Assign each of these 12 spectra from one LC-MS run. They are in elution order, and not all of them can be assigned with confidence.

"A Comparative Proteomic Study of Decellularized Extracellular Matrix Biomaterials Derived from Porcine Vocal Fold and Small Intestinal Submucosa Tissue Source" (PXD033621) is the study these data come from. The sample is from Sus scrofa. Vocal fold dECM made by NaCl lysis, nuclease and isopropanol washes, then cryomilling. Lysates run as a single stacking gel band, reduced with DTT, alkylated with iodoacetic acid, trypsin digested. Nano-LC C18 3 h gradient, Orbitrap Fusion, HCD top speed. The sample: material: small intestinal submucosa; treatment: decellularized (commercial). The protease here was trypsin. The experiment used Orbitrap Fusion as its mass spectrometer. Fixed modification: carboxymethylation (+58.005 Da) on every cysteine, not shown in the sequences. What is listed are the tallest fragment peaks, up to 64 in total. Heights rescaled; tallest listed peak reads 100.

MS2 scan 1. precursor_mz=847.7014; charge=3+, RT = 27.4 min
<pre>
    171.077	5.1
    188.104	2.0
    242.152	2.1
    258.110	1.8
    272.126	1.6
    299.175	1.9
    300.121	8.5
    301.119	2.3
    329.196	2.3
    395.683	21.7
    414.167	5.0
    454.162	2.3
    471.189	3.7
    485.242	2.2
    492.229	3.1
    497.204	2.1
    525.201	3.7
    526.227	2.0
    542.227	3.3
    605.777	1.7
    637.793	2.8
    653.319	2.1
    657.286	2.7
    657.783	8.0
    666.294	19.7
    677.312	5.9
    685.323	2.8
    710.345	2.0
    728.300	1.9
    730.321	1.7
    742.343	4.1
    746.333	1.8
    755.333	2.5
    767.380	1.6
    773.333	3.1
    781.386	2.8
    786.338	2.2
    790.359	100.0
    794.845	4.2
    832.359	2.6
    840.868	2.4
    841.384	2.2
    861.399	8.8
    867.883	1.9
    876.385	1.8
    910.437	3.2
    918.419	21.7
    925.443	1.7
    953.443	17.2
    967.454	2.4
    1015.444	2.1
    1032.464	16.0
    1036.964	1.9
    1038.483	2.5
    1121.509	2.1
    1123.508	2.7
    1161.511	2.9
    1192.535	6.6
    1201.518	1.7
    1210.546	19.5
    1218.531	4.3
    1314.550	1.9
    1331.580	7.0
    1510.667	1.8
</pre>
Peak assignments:
y7 790.36
y9 918.42
y7^2+ 395.68
y13^2+ 666.29
b14 1210.55
b11 953.44
y10 1032.46
y8 861.40
int GEP(ox) 300.12
y13-NH3^2+ 657.78
y13 1331.58
b14-H2O 1192.54
y6 677.31
int GP(ox) 171.08
b5 414.17
y12 1218.53
y16^2+ 794.85
int P(ox)GENG 471.19
b7 542.23
y4 492.23
y7-NH3 773.33
y11 1161.51
y13-H2O^2+ 657.29
b13 1123.51
b19-NH3^2+ 832.36
b17^2+ 755.33
b19^2+ 840.87
b4 301.12
y16-NH3^2+ 786.34
y10-NH3 1015.44
y13-NH3 1314.55
b17-H2O^2+ 746.33
int P(ox)GS 258.11
b20^2+ 876.39
b14^2+ 605.78
a11 925.44
b9 767.38
Sequence: GDAGP(ox)AGPKGEP(ox)GSP(ox)GENGAP(ox)GQM(ox)GP(ox)R
Certainty: 55%
Alternative assignments: GDAGPAGP(ox)KGEP(ox)GSP(ox)GENGAP(ox)GQM(ox)GP(ox)R (prob. 15%); anything else (prob. 30%)

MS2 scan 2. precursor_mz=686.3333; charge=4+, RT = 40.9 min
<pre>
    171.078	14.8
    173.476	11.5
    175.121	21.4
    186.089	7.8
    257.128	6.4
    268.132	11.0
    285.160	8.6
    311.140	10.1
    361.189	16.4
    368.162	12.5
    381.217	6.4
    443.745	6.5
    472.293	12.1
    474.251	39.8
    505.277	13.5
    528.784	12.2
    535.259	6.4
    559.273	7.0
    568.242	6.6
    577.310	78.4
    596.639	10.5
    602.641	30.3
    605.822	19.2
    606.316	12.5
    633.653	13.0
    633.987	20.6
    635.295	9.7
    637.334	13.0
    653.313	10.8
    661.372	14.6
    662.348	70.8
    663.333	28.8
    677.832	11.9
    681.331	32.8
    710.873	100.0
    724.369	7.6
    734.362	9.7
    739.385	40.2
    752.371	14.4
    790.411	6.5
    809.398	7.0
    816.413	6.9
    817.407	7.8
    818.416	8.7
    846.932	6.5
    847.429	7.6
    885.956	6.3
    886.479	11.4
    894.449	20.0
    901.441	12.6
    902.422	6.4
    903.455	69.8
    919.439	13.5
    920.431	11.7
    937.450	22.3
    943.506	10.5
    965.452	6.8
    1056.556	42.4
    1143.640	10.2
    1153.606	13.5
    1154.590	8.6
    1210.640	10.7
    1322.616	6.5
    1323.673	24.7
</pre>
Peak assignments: none
Sequence: unidentified

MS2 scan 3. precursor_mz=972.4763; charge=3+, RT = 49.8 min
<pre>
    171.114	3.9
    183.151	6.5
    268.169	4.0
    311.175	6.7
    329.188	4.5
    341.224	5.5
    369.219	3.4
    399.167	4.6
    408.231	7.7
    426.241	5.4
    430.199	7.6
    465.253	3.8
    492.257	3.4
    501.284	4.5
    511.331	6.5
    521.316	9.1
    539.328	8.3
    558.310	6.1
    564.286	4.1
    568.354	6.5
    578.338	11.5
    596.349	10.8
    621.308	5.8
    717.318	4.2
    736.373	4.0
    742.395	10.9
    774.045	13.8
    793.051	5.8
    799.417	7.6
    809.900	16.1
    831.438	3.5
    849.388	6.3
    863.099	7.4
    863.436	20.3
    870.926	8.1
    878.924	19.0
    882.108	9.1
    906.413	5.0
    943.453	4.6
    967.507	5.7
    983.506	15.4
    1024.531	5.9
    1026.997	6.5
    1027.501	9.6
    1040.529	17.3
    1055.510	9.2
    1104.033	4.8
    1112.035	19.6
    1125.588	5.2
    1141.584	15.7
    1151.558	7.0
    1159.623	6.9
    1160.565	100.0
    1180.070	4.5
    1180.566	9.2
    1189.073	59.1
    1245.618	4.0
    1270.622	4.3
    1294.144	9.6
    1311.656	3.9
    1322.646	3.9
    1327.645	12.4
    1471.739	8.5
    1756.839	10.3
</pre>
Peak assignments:
y26^2+ 1160.57
y27^2+ 1189.07
y25^2+ 1112.04
y12 1040.53
y13 1141.58
y11 983.51
y15 1327.65
b7-H2O 578.34
y8 742.40
b7 596.35
y23^2+ iso1 1027.50
y29^2+ 1294.14
y27-NH3^2+ 1180.57
y24^2+ 1055.51
y30^3+ 882.11
b6-H2O 521.32
b6 539.33
y19^2+ 870.93
b5-H2O 408.23
y9 799.42
int DKGE 430.20
y26-H2O^2+ 1151.56
b4-H2O 311.18
a6 511.33
a7 568.35
y23^2+ 1027.00
y6 558.31
b5 426.24
y27-H2O^2+ 1180.07
b4 329.19
y5 501.28
y14 1270.62
y28^2+ 1245.62
int GPI 268.17
y30^2+ 1322.65
b2 171.11
int LTGP 369.22
y11^2+ 492.26
Sequence: GLTGPIGPP(ox)GP(ox)AGAP(ox)GDKGETGPSGP(ox)AGPTGAR
Certainty: 70%
Alternative assignments: anything else (prob. 30%)

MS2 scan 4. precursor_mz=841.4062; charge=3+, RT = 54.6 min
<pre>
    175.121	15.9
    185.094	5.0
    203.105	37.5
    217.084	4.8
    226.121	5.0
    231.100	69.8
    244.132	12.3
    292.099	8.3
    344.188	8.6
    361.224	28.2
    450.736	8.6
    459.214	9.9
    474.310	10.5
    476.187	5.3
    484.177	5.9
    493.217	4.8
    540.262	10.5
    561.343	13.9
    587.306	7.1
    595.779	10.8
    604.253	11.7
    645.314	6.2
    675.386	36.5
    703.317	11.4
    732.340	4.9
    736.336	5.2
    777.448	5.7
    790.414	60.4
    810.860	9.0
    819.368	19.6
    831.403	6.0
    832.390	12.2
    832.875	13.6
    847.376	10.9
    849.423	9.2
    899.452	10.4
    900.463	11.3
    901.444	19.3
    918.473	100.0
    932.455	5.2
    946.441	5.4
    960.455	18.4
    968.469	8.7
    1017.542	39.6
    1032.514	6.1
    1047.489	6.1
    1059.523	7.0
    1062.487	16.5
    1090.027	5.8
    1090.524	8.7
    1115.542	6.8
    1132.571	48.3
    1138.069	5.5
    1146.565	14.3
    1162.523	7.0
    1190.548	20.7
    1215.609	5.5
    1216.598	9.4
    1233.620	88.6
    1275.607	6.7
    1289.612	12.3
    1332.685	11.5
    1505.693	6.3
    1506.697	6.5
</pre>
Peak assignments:
y8 918.47
y11 1233.62
b2 231.10
y7 790.41
y10 1132.57
y9 1017.54
a2 203.11
y6 675.39
y3 361.22
b10 1190.55
y8-NH3 901.44
b9 1062.49
y1 175.12
y20^2+ 1146.57
y5 561.34
b11 1289.61
int DK 244.13
y12 1332.69
int PSQM(diox)QV 703.32
y8-H2O 900.46
b10^2+ 595.78
y4 474.31
b8 899.45
b4 459.21
y11-NH3 1216.60
y19^2+ iso1 1090.52
y17^2+ 968.47
y8-H2O^2+ 450.74
b3 344.19
int QM(diox) 292.10
b5 587.31
y10-NH3 1115.54
b13 iso1 1506.70
b13 1505.69
b11^2+ 645.31
y18^2+ 1032.51
y19^2+ 1090.03
y20-NH3^2+ 1138.07
y11-H2O 1215.61
int PSQM(diox) 476.19
int PS 185.09
int TD 217.08
Sequence: TEIDKPSQM(diox)QVTDVQDNSISVR
Certainty: 90%

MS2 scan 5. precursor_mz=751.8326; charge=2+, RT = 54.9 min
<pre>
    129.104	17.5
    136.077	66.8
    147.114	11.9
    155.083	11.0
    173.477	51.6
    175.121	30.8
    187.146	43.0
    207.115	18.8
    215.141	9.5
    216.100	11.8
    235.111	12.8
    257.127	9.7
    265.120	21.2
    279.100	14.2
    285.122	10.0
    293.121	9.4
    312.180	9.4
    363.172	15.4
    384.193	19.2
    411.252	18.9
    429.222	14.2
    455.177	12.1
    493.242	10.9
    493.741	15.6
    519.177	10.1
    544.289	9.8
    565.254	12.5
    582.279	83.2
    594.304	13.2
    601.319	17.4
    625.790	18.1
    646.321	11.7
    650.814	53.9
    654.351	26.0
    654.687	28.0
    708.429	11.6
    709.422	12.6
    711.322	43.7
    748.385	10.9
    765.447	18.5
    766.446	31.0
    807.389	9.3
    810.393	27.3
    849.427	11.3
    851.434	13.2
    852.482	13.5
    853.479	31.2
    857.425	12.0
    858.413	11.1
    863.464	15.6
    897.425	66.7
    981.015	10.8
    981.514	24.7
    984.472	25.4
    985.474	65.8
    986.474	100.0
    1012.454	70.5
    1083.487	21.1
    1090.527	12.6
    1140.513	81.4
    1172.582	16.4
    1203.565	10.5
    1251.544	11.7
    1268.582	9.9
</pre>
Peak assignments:
y4 582.28
y10 1140.51
y8 1012.45
imm Y 136.08
y7 897.43
y5 711.32
y1 175.12
y6 810.39
y9 1083.49
a2 207.12
y11-H2O^2+ 625.79
b3 363.17
b2 235.11
y4-NH3 565.25
y11-NH3 1251.54
y11 1268.58
int AQG 257.13
Sequence: YAQGADSVEPM(diox)FR
Certainty: 85%
Alternative assignments: anything else (prob. 15%)

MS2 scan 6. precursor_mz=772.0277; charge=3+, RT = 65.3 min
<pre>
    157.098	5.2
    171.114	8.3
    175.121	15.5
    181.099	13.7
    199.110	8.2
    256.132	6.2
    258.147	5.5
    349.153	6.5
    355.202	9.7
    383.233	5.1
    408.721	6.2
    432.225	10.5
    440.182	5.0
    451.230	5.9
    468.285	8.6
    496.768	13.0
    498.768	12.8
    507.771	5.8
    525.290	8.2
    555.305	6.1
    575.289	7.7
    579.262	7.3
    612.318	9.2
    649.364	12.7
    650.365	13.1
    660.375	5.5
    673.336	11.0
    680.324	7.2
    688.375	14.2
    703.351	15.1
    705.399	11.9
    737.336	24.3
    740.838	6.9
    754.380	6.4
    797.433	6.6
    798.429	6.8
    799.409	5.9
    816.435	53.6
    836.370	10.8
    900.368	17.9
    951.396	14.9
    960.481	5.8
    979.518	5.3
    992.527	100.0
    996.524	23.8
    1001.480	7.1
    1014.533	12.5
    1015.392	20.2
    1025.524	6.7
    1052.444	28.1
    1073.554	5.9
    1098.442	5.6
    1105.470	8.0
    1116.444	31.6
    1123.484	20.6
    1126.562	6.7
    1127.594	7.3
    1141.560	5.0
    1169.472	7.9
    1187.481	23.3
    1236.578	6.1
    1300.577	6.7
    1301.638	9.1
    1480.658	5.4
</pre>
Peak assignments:
b8 816.44
y9 1116.44
y9-CH4SO 1052.44
y6 737.34
b10-H2O 996.52
y10 1187.48
y10-CH4SO 1123.48
y8 1015.39
y7 900.37
y1 175.12
y8-CH4SO 951.40
b7 688.38
b10 1014.53
y6-CH4SO 673.34
y7-CH4SO 836.37
y3 432.23
int PSAV 355.20
b5 468.29
y10-H2O 1169.47
int PSAVGY 575.29
y4 579.26
y13-H2O^2+ 740.84
b8-H2O 798.43
y11 1300.58
int GYQ 349.15
int PSA 256.13
b8-NH3 799.41
y9-H2O 1098.44
int SAV 258.15
a7 660.38
y13-H2O 1480.66
int PTLA 383.23
Sequence: IPSAVGYQPTLATDM(diox)GTM(ox)QER
Certainty: 90%

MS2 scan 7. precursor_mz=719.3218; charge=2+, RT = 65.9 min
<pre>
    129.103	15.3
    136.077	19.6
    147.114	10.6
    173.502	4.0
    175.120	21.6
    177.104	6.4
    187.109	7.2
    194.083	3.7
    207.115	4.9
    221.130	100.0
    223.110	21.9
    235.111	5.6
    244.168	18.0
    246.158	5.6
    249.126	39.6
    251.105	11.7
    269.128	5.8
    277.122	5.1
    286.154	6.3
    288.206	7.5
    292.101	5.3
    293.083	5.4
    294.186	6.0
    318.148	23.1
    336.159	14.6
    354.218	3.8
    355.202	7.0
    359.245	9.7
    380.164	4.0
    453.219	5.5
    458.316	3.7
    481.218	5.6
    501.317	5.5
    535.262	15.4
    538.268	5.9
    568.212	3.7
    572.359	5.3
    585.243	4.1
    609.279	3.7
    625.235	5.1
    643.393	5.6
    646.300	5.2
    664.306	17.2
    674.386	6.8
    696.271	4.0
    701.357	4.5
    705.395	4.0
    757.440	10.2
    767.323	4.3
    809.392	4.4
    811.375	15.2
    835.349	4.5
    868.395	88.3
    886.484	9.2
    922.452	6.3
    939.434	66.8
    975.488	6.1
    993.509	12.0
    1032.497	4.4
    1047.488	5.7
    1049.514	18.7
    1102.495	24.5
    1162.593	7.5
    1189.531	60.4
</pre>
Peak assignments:
a2 221.13
y7 868.40
y8 939.43
y10 1189.53
b2 249.13
y9 1102.50
b3-H2O 318.15
int SY-CO 223.11
imm Y 136.08
y2 244.17
y5 664.31
y4 535.26
y1-H2O 129.10
y6 811.38
b3 336.16
int SY 251.11
y1 147.11
y3-NH3 355.20
int FS 235.11
b4-H2O 481.22
int EM(diox) 293.08
int M(diox)Q 292.10
y5-H2O 646.30
int FE 277.12
int FS-CO 207.12
y3-H2O 354.22
b6-H2O 609.28
int FEM(diox)Q 568.21
Sequence: TFSYAGFEM(diox)QPK
Certainty: 90%

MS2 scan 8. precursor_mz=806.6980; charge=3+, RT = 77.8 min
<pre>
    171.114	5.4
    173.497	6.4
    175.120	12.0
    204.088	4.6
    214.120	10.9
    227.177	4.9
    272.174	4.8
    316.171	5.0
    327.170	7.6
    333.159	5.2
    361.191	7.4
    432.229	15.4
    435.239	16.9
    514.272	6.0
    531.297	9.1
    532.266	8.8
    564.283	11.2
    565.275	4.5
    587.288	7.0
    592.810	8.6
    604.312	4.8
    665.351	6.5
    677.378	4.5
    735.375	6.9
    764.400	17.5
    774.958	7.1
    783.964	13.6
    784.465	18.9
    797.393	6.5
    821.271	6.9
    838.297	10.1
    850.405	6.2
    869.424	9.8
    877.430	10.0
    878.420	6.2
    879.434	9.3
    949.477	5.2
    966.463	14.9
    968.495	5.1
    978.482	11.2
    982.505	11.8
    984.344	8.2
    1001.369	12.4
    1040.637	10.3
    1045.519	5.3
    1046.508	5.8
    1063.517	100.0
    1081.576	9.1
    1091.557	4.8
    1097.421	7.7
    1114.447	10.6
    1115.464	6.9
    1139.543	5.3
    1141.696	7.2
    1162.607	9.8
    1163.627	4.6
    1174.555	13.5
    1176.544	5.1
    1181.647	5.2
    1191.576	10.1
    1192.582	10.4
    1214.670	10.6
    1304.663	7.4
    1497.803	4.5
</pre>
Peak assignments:
y9 1063.52
y6 764.40
y3 435.24
y8 966.46
y10-NH3 1174.56
b9 1001.37
y1 175.12
y4 564.28
b10 1114.45
y10 iso1 1192.58
b8 838.30
y10 1191.58
y7 879.43
y9^2+ 532.27
b9-NH3 984.34
b10-NH3 1097.42
y11 1304.66
y10-H2O^2+ 587.29
b8-NH3 821.27
int LI 227.18
Sequence: NGGETSEM(diox)YLIQPSDSIEPYR
Certainty: 75%
Alternative assignments: anything else (prob. 25%)

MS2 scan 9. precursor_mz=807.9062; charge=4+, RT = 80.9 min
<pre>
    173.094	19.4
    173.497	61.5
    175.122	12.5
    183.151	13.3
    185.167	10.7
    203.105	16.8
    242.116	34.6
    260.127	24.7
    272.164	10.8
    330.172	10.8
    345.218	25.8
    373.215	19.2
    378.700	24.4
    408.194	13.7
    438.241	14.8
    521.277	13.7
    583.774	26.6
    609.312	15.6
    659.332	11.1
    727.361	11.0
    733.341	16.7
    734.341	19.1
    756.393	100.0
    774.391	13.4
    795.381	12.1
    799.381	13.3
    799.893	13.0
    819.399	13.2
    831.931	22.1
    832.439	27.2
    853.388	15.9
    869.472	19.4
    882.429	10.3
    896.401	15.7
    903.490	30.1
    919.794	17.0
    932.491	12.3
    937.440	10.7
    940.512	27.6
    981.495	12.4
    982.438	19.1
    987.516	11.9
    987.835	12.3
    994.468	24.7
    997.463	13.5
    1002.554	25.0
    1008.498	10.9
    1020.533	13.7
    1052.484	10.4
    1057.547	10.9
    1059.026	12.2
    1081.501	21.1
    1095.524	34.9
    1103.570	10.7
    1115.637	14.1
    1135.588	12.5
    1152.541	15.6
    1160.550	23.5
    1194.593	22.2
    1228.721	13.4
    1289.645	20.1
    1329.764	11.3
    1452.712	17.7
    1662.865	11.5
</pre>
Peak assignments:
y6 756.39
b3-H2O 242.12
y8 940.51
b17^2+ 832.44
a4 345.22
b3 260.13
y6^2+ 378.70
y14^2+ 831.93
y11 1289.65
y7 869.47
b4 373.22
y12 1452.71
y25^3+ 919.79
b2 203.11
y13-H2O^2+ 774.39
y20^2+ 1135.59
y1 175.12
y14 1662.87
y5 659.33
y18^2+ 1057.55
y5^2+ 330.17
int TGI 272.16
y9 1103.57
Sequence: TTGIVLDSGDGVTHNVPIYEGYALPH(ox)AIM(ox)R
Certainty: 65%
Alternative assignments: TTGIVLDSGDGVTHNVPIYEGYALP(ox)HAIM(ox)R (prob. 5%); anything else (prob. 30%)

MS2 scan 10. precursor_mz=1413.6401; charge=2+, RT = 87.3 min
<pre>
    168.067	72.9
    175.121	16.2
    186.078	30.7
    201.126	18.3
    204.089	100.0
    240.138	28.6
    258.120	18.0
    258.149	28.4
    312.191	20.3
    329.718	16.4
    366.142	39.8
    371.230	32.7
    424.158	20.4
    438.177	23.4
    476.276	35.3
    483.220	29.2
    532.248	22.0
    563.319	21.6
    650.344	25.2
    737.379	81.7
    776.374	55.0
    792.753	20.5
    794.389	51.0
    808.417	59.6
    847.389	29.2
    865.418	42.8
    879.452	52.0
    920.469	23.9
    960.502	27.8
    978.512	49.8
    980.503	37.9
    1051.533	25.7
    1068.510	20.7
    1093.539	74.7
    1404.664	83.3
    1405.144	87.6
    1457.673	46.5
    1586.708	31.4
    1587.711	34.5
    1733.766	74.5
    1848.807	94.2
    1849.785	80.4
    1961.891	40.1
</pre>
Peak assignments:
y17 1848.81
precursor-NH3^2+ 1405.14
precursor-H2O^2+ 1404.66
y7 737.38
b9 1093.54
y16 1733.77
y8 808.42
b6-H2O 776.37
y9 879.45
b6 794.39
b8 978.51
y14 1457.67
b7 865.42
y18 1961.89
y10 980.50
y4 476.28
y15 iso1 1587.71
b3 371.23
y15 1586.71
b2-H2O 240.14
b2 258.15
b8-H2O 960.50
y11 1051.53
y6 650.34
int LCY 438.18
b4 532.25
y5 563.32
int CYV 424.16
int SL 201.13
Sequence: EKLCYVALDFENEM(diox)ATAASSSSLEK
Certainty: 90%

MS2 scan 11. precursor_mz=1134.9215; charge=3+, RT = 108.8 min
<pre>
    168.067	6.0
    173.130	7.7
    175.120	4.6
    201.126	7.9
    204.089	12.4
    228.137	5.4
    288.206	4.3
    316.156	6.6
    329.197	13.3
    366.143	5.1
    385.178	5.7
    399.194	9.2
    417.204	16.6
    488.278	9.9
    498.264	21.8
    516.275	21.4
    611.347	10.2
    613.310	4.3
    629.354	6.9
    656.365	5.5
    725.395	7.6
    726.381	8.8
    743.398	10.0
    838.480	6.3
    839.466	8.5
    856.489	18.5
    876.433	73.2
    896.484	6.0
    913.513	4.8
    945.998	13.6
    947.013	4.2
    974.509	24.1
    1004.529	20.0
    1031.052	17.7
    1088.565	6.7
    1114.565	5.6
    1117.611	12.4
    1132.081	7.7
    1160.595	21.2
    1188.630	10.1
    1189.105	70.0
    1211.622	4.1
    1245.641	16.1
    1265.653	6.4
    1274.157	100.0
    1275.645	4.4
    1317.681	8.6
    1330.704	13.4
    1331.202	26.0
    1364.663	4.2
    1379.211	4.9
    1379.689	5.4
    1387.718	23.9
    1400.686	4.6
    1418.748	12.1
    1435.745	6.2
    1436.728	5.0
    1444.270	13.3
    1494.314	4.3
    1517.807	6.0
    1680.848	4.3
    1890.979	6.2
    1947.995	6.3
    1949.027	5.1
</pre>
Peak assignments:
y25^2+ 1274.16
y8 876.43
y23^2+ 1189.11
y26^2+ iso1 1331.20
y18^2+ 974.51
y27^2+ 1387.72
b5-H2O 498.26
b5 516.28
y22^2+ 1160.60
y9 1004.53
b8 856.49
y19^2+ 1031.05
b4 417.20
y24^2+ 1245.64
y17^2+ 946.00
y26^2+ 1330.70
y28^2+ 1444.27
y3 329.20
y10 1117.61
y13 1418.75
b6-H2O 611.35
b7 743.40
a5 488.28
b4-H2O 399.19
b7-NH3 726.38
y12 1317.68
b8-NH3 839.47
b2 201.13
a2 173.13
y21^2+ 1132.08
b7-H2O 725.40
b6 629.35
y20^2+ 1088.57
int TDV 316.16
y25-NH3^2+ 1265.65
y18 1948.00
b8-H2O 838.48
y28-NH3^2+ 1435.75
y17 1890.98
y14 1517.81
b9-NH3 896.48
int IN 228.14
y27-NH3^2+ 1379.21
b9 913.51
y1 175.12
y15 1680.85
Sequence: SITDVINIGIGGSDLGPLM(diox)VTEALKPYSAEGPR
Certainty: 90%

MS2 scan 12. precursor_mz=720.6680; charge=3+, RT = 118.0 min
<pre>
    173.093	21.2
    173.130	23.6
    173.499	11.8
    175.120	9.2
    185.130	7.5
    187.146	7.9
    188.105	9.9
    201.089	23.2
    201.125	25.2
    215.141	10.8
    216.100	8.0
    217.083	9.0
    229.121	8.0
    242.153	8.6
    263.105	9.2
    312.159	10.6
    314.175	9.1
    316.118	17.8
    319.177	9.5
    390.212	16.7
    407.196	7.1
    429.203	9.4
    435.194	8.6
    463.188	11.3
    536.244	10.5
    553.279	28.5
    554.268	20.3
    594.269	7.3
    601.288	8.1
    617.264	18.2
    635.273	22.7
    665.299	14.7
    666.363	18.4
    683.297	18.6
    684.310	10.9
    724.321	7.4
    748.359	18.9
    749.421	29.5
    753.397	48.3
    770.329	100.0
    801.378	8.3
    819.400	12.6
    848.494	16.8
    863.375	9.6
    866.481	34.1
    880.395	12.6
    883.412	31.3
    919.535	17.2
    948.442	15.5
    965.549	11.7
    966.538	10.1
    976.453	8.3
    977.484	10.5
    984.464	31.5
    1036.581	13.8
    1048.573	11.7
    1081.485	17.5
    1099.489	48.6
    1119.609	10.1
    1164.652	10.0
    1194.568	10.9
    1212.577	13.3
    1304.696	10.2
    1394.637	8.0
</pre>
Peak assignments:
y6 770.33
y9 1099.49
y8 984.46
y7 883.41
b6 635.27
b2 173.09
b7 748.36
y5 683.30
b6-H2O 617.26
int DEA 316.12
y9-H2O 1081.49
b9 948.44
y10 1212.58
b8 819.40
int AFDE 463.19
y10-H2O 1194.57
y4-H2O 536.24
int DEAI 429.20
int EAI 314.18
b4 435.19
b8-H2O 801.38
y12-H2O 1394.64
y3-H2O 407.20
Sequence: TAFDEAIAELDTLSEES(fo)YK
Certainty: 85%
Alternative assignments: anything else (prob. 15%)